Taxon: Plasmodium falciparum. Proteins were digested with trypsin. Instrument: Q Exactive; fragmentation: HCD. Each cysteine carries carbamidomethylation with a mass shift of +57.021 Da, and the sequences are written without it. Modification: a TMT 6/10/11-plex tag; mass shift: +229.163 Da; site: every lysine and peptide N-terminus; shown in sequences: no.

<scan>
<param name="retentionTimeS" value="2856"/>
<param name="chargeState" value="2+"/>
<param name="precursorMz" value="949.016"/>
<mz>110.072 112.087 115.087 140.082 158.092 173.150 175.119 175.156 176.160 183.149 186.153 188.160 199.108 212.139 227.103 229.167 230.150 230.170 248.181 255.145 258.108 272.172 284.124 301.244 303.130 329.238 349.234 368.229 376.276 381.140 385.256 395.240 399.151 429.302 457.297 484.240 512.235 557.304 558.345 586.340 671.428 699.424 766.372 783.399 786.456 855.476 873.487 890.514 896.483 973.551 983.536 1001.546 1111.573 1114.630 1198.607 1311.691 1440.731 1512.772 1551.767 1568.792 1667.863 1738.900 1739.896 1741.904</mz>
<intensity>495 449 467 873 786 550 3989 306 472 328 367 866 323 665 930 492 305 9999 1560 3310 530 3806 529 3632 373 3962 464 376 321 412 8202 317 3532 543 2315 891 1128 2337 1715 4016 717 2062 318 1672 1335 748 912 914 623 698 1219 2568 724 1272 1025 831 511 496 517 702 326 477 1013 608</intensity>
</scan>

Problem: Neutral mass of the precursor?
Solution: Taking the proton mass 1.00728 off the m/z and then multiplying by 2 gives 1896.017 Da.

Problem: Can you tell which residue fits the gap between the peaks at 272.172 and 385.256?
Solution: The residue mass of leucine or isoleucine (L/I) is 113.084, which matches the gap of 113.084.

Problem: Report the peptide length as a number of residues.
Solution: It has 15 residues.

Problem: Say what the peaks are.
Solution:
- y(1) +R, 175.119
- y(2) +P, 272.172
- y(3) +I, 385.256
- y(5) +GD, 557.304
- y(7) +PE, 783.399
- y(8) +L, 896.483
- y(10) +SQ, 1111.573
- y(11) +S, 1198.607
- y(12) +L, 1311.691
- y(13) +E, 1440.731
- y(14) +Q, 1568.792
- b(1) +V, 329.238
- b(2) +Q, 457.297
- b(3) +E, 586.340
- b(4) +L, 699.424
- b(5) +S, 786.456
- b(6) +S, 873.487
- b(7) +Q, 1001.546
- b(8) +L, 1114.630
- b(12), 1512.772
- y(1)-17, 158.092
- y(2)-17, 255.145
- y(3)-17, 368.229
- y(7)-17, 766.372
- y(14)-17, 1551.767
- b(6)-18, 855.476
- b(7)-18, 983.536
- a(1), 301.244
- a(2), 429.302
- a(3), 558.345
- a(4), 671.428
- a(7), 973.551
- internal PE-28, 199.108
- internal PE, 227.103
- internal QE, 258.108
- internal PEG, 284.124
- internal SSQ, 303.130
- internal PEGD, 399.151
- internal PEGDI, 512.235
- immonium R-17, 112.087
- tag ion, 230.170

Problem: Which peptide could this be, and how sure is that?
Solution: VQELSSQLPEGDIPR
Probability correct: 99%
Competing matches: n/a

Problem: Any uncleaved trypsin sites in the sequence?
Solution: None.